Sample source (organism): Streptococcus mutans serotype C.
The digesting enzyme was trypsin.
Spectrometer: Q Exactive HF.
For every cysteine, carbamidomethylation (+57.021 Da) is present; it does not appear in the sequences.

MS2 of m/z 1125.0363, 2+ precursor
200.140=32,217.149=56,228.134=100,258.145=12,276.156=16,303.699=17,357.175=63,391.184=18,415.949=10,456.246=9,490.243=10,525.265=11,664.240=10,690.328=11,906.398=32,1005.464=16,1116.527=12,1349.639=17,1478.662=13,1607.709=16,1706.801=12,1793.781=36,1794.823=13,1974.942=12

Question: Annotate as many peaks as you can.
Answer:
| m/z | ion |
|---|---|
| 276.16 | y(2) +EK |
| 391.18 | y(3) +D |
| 490.24 | y(4) +V |
| 690.33 | y(6) +AE |
| 906.40 | y(8) +TD |
| 1005.46 | y(9) +V |
| 1349.64 | y(12) +SKE |
| 1478.66 | y(13) +E |
| 1607.71 | y(14) +E |
| 1706.80 | y(15) +V |
| 228.13 | b(2) +NL |
| 357.18 | b(3) +E |
| 456.25 | b(4) +V |
| 258.15 | y(2)-H2O |
| 525.27 | b(5)-H2O |
| 200.14 | a(2) |
| 1116.53 | prec-NH3++ |

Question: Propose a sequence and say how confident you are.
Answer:
1) NLEVSVEESKEVTDAEVDEK, 99%

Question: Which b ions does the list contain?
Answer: b2, b3 and b4.

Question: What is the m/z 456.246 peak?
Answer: That's b(4) at m/z 456.246, in other words the first 4 residues (NLEV), charge 1+.

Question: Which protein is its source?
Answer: Trigger factor (tig, Q8CWZ6), residues 123 to 142.